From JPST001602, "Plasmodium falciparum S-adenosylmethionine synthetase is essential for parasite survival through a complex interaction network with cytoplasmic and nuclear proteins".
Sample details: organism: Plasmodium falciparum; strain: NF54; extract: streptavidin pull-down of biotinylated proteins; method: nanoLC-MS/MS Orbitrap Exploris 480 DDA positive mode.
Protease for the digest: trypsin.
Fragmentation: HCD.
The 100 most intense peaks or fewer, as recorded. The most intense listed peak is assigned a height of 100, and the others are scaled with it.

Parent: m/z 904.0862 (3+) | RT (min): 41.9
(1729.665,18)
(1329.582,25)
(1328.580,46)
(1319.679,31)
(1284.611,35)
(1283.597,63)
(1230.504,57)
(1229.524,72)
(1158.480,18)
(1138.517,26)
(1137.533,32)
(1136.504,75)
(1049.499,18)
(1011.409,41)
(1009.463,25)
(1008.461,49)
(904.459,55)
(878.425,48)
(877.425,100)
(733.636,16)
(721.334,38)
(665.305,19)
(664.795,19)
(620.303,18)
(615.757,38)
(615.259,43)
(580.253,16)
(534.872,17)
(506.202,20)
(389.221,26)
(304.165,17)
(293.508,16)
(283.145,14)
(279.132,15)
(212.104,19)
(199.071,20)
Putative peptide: DVLDHSDDNFAVVFGAMGVNMETAR - probable
Mods: none
Chemical formula: C115H176N32O40S2
Share of listed intensity explained: 58%
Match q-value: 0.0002
Observed mass: 2709.237 Da
Order taken from the database: D1-N9, F14-A16, G18-V19, N20-R25
Peak identities:
ion	m/z
int. VFG	304.165
b9++	506.202
b11++	615.259
b11++ isotope	615.757
b12++	664.795
y6	721.334
y8	877.425
y8 isotope	878.425
y9	1008.461
y9 isotope	1009.463
b9	1011.409
b10	1158.480
b11	1229.524
y12	1283.597
y12 isotope	1284.611
b12	1328.580
b12 isotope	1329.582